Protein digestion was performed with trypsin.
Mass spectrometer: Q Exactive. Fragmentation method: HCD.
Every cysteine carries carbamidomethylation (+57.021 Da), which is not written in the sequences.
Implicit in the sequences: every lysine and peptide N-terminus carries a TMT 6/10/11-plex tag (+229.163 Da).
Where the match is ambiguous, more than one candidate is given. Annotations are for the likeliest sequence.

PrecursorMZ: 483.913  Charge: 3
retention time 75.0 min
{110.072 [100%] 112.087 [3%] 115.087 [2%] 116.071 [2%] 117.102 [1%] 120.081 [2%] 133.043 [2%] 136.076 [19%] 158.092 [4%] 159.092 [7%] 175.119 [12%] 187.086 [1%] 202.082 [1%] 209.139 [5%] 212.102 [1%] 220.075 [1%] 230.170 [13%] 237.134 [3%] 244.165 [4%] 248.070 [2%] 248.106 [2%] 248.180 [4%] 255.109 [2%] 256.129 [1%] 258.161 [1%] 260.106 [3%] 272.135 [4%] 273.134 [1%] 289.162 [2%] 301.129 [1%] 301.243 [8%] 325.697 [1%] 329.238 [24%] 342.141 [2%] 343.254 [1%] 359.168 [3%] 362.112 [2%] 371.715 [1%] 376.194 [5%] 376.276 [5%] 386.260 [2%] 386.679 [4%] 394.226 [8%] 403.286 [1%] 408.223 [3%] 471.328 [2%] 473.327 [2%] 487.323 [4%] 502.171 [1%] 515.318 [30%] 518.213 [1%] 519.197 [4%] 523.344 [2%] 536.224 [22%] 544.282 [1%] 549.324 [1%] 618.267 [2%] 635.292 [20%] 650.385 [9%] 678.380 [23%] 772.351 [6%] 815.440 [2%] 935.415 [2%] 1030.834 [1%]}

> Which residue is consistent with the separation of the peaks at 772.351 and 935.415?
The gap amounts to 163.064; the matching residue is tyrosine (Y) at residue mass 163.063.

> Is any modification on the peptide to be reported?
Modifications to report: none.

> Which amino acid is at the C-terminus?
R (arginine).

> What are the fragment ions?
imm. H 110.072, imm. R-NH3 112.087, imm. C(cam) 133.043, imm. Y 136.076, y1-NH3+ 158.092, imm. W 159.092, y1+ 175.119, int SN 202.082, int HV-CO 209.139, int CS-CO 220.075, cleaved tag 230.170, int HV 237.134, int CS 248.070, int VC 260.106, y2-NH3+ 272.135, int YH-CO 273.134, y2+ 289.162, int YH 301.129, a1+ 301.243, b1+ 329.238, y3-NH3+ 359.168, int CSN 362.112, y3+ 376.194, y6++ 386.679, b4++ 408.223, a2+ 487.323, b2+ 515.318, y4-H2O+ 518.213, y4-NH3+ 519.197, y4+ 536.224, y5-NH3+ 618.267, y5+ 635.292, a3+ 650.385, b3+ 678.380, y6+ 772.351, b4+ 815.440, y7+ 935.415

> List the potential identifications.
{"VWYHVCSNR": "99%"}